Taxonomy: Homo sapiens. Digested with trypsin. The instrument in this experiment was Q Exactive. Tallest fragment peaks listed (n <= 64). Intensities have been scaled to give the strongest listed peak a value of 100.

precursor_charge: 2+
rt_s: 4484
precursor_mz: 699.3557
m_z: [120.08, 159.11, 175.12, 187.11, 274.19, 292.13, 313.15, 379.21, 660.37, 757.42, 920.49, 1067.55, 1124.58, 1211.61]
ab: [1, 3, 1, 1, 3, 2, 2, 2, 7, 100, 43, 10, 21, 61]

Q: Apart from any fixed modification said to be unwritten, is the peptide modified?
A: No.

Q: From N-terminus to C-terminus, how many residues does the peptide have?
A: It contains 13 residues.

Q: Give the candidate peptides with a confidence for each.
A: SVSGFYPGSIEVR
Assignment confidence: firm, 99%

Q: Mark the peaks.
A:
y(7): 757.42
y(11): 1211.61
y(8): 920.49
y(10): 1124.58
y(9): 1067.55
y(6): 660.37
a(2): 159.11
y(2): 274.19
internal SGF: 292.13
y(7)^2+: 379.21
b(4)-H2O: 313.15
imm F: 120.08
b(2): 187.11
y(1): 175.12

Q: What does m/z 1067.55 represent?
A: m/z 1067.55: y(9), the last 9 residues (FYPGSIEVR), charge 1+.

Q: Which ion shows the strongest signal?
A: The peak at m/z 757.42 is assigned to y(7), which represents the last 7 residues (PGSIEVR), charge 1+.

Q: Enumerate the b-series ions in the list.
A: b2.